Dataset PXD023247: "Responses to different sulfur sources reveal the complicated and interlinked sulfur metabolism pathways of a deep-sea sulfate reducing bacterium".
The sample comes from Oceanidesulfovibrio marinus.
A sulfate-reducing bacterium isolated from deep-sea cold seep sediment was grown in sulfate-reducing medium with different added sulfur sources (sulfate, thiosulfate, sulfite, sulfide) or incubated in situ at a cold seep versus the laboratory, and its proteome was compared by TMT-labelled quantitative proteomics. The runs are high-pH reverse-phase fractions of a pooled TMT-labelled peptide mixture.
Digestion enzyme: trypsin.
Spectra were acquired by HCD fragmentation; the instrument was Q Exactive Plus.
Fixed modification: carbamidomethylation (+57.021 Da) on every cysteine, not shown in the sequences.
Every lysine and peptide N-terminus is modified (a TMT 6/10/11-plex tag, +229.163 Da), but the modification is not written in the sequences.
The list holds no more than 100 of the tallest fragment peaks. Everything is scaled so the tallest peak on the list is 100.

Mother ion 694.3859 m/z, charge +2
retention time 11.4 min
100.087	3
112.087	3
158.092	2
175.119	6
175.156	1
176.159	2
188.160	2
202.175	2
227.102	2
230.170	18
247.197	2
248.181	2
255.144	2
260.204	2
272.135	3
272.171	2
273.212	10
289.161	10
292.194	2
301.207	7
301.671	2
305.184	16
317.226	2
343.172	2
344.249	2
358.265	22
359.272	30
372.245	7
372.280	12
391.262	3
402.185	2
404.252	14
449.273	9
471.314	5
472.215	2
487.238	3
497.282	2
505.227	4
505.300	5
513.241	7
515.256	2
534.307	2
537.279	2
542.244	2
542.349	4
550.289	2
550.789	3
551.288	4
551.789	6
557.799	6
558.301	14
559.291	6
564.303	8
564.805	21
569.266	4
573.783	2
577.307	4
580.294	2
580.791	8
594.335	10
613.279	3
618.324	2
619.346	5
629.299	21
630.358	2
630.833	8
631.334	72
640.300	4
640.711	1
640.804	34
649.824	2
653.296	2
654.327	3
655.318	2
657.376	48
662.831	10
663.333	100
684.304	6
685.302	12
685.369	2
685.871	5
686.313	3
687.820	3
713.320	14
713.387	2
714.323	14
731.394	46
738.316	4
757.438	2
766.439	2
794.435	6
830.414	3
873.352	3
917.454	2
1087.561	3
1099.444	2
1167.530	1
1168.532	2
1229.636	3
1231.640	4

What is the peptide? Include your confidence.
AAVADHPPQPR
Probability correct: 0.99

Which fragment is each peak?
657.376 [b5+] | 731.394 [y6+] | 230.170 [intact tag] | 594.335 [y5+] | 289.161 [y5-NH3++] | 273.212 [a1+] | 301.207 [b1+] | 372.245 [b2+] | 794.435 [b6+] | 175.119 [y1+] | 685.871 [precursor-NH3++] | 471.314 [b3+] | 542.349 [b4+] | 577.307 [y5-NH3+] | 1087.561 [y10+] | 550.789 [b9-NH3++ 13C] | 112.087 [R-NH3 immonium] | 497.282 [y4+] | 917.454 [y8+] | 158.092 [y1-NH3+] | 550.289 [b9-NH3++] | 272.171 [y2+] | 766.439 [a6+] | 344.249 [a2+] | 255.144 [y2-NH3+]

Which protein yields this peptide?
endopeptidase La (DQK91_03750, A0A6P1ZN64), residues 32 to 42.

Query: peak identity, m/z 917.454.
The ion y8+ gives the peak at m/z 917.454; it corresponds to the last 8 residues (ADHPPQPR), charge 1+.

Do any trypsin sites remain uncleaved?
Missed sites: 0.